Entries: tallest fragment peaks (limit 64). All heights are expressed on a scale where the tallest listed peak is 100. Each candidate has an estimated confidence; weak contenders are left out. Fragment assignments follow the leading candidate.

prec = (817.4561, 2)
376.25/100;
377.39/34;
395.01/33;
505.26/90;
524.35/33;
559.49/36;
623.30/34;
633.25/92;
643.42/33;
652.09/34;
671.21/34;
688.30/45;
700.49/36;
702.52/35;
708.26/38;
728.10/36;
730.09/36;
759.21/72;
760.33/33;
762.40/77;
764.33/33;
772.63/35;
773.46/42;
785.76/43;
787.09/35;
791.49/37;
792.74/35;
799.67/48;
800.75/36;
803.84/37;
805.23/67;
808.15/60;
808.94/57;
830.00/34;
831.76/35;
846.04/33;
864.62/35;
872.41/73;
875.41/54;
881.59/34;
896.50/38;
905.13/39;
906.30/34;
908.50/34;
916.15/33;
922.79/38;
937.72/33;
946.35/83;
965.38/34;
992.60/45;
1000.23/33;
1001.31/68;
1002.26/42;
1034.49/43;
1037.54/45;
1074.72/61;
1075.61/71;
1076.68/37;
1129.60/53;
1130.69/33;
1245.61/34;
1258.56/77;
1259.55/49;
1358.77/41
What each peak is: 376.25 (y1), 505.26 (y2), 633.25 (y3), 762.40 (y4), 875.41 (y5), 946.35 (y6), 1075.61 (y7), 1245.61 (y9), 623.30 (y9 2+), 1358.77 (y10), 688.30 (b6), 872.41 (b8), 1129.60 (b10), 1258.56 (b11), 808.15 (precursor-H2O 2+), 377.39 (y1 13C), 1076.68 (y7 13C), 1130.69 (b10 13C), 1259.55 (b11 13C)
First choice: FQLAVEALEQEK[+229.1629], probability 0.99
Mods: a TMT 6/10/11-plex tag on K12
Theoretical neutral mass: 1632.8926 Da
Bonds covered: 9 of 11
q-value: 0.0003
Protein match: Nestin (NES, P48681)
Precursor neutral mass: 1632.898 Da
Residues the ladder does not order: F1-Q2, A4-V5

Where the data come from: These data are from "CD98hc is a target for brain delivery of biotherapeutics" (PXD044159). The sample originates from Homo sapiens. Enzyme: trypsin. Data were collected with CID fragmentation on Orbitrap Fusion. Expect fragment mass errors of up to 0.5 m/z.